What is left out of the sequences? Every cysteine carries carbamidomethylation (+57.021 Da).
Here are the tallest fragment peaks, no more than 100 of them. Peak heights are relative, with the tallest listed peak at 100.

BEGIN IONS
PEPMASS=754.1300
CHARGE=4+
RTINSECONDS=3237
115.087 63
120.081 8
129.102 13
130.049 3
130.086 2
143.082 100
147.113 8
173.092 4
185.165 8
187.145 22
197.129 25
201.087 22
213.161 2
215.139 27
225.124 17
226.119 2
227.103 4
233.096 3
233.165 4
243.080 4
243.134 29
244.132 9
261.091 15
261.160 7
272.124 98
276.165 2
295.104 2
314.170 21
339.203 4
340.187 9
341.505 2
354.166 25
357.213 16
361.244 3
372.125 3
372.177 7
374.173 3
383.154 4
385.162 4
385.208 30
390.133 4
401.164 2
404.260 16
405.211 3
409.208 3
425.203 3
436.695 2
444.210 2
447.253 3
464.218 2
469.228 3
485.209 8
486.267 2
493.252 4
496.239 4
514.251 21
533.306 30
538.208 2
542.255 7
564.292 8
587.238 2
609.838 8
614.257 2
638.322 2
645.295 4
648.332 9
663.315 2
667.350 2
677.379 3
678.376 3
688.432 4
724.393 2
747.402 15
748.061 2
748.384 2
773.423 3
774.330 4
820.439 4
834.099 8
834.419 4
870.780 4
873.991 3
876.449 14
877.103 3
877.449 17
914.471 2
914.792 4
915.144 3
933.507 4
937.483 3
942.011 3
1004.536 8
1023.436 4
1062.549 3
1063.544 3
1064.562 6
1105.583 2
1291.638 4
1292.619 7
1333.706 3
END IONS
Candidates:
1. AAELEMELN[Deamidated]EHSLVIDTLKEVDETRK (85%)
2. AAELEMELNEHSLVIDTLKEVDETRK as its M+1 isotope (10%)
The 1 Da shift has two readings: isotope or deamidation.
PTMs: deamidation on N9; Calculated monoisotopic mass: 3012.4961 Da; Precursor error: -1.7 ppm; Explained intensity: 78%; Cleavages seen: 17 of 25; Protein match: Prefoldin subunit 2 (PFDN2, Q9UHV9); Measured neutral mass: 3012.491 Da
Peak annotations, assuming the first: 115.087 = a(2) | 129.102 = y(1)-H2O | 130.086 = y(1)-NH3 | 143.082 = b(2) | 147.113 = y(1) | 173.092 = int(AE-CO) | 185.165 = int(LV-CO) | 187.145 = int(TL-CO) | 197.129 = int(TL-H2O) | 201.087 = int(AE) | 213.161 = int(LV) | 215.139 = int(TL) | 225.124 = int(EL-H2O) | 233.096 = int(EM-CO) | 243.080 = int(EM-H2O) | 243.134 = int(EL) | 244.132 = a(3) | 261.091 = int(EM) | 272.124 = b(3) | 314.170 = int(AEL) | 354.166 = int(ELE-H2O) | 357.213 = a(4) | 372.125 = int(EME-H2O) | 372.177 = int(ELE) | 374.173 = int(LEM) | 385.208 = b(4) | 390.133 = int(EME) | 404.260 = y(3) | 496.239 = b(5)-H2O | 514.251 = b(5) | 533.306 = y(4) | 609.838 = y(10)²⁺ | 645.295 = b(6) | 648.332 = y(5) | 667.350 = y(11)²⁺ | 747.402 = y(6) | 773.423 = y(13)²⁺ | 774.330 = b(7) | 834.099 = y(21)³⁺ | 876.449 = y(7) | 877.103 = y(22)³⁺ | 914.792 = y(23)³⁺ | 933.507 = y(16)-NH3²⁺ | 942.011 = y(16)²⁺ | 1004.536 = y(8) | 1333.706 = y(11)

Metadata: Species sampled: Homo sapiens. Peptides were produced with trypsin as the protease. How were the ions fragmented? By HCD.